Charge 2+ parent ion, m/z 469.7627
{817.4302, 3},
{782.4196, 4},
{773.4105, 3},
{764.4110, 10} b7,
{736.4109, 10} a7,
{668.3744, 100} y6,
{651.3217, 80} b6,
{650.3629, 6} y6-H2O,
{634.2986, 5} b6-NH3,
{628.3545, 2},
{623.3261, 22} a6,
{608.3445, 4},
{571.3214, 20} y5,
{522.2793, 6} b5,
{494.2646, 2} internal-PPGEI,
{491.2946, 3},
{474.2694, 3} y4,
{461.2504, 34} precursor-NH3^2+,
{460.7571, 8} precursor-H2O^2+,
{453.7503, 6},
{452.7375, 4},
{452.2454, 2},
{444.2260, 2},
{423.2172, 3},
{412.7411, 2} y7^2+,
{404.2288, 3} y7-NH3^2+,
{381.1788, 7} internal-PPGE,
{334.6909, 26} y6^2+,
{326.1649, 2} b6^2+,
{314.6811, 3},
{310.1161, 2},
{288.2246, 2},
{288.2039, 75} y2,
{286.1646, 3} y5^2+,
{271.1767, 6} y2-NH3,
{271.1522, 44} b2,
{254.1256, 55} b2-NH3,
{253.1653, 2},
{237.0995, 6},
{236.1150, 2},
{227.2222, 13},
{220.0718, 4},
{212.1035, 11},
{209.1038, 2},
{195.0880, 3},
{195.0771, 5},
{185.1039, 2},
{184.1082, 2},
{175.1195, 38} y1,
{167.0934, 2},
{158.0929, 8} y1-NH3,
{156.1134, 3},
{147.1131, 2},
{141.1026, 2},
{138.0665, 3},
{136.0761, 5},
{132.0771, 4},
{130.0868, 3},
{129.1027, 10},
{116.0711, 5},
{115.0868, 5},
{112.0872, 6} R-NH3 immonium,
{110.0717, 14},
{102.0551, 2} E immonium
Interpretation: NRPPGEIR
Confidence: 99%
Modified residues: none | Calculated mass: 937.5094 Da | Mass error: +1.6 ppm | Intensity explained: 79% | Neutral mass: 937.511 Da | Residues whose order the peaks leave open: none

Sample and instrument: Organism: Danio rerio. Digestion of the proteins employed trypsin. Ions fragmented via HCD.